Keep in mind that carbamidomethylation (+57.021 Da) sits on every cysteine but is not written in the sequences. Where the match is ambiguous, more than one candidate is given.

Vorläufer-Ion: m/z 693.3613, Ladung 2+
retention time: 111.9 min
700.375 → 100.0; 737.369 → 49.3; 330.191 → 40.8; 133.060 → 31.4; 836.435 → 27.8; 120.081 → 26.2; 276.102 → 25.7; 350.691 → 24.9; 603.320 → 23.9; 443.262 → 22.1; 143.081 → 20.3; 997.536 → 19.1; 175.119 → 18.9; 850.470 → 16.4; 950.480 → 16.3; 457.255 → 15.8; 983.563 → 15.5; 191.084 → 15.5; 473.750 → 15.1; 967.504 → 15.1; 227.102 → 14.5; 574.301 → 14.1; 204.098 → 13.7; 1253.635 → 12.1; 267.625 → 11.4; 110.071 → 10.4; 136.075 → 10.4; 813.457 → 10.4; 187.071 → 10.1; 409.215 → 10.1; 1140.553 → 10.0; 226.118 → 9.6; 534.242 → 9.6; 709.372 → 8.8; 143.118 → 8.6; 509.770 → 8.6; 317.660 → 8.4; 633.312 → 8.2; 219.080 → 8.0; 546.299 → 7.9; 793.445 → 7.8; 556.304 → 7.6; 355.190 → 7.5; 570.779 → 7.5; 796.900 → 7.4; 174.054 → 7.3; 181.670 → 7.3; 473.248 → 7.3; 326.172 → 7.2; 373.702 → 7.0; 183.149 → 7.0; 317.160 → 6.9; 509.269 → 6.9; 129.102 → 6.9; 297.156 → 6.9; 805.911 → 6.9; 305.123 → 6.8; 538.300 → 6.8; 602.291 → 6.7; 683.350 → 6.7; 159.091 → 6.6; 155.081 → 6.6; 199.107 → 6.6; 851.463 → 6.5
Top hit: SMGLFGN(deam)GFLLTK (confidence 75%); or none of these (confidence 25%)
Precursor neutral mass: 1384.708 Da
Labelled peaks: 120.081 is Imm-F, 129.102 is y1-18, 191.084 is a2, 219.080 is b2, 276.102 is b3, 793.445 is y7, 850.470 is y8, 997.536 is y9

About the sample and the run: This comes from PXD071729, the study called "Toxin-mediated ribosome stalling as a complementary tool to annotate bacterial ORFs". Organism(s): Mycobacterium tuberculosis H37Rv. Enzyme: trypsin. Recorded on Orbitrap Eclipse.